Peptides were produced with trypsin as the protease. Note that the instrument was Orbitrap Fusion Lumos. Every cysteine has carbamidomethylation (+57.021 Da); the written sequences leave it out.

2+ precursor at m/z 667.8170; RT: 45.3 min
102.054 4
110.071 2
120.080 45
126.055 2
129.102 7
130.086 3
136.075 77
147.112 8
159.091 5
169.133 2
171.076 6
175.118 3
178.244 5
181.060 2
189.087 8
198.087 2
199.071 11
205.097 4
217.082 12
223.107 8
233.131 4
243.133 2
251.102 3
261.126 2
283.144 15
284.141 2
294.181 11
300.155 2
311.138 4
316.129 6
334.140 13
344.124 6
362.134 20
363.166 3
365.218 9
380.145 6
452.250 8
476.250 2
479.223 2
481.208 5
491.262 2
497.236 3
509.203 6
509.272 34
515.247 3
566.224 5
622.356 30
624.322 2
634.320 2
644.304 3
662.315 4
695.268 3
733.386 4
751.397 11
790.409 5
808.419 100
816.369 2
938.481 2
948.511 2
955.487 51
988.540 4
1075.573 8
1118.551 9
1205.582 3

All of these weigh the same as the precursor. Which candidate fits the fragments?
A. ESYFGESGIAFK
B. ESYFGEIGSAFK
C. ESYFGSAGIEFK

B, peptide ESYFGEIGSAFK. Matches among the b and y ions: 11 for A, 13 for B and 9 for C.

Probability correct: 99%
Peak assignments: 147.112 y1; 294.181 y2; 365.218 y3; 452.250 y4; 509.272 y5; 622.356 y6; 751.397 y7; 808.419 y8; 955.487 y9; 1118.551 y10; 1205.582 y11; 217.082 b2; 380.145 b3; 129.102 y1-H2O; 130.086 y1-NH3; 491.262 y5-H2O; 733.386 y7-H2O; 790.409 y8-H2O; 199.071 b2-H2O; 362.134 b3-H2O; 509.203 b4-H2O; 566.224 b5-H2O; 695.268 b6-H2O; 102.054 a1; 189.087 a2; 205.097 int(FG); 223.107 int(SY-CO); 243.133 int(EI); 251.102 int(SY); 283.144 int(YF-CO); 300.155 int(GEI); 311.138 int(YF); 316.129 int(FGE-H2O); 334.140 int(FGE); 363.166 int(GSAF); 120.080 immonium F; 136.075 immonium Y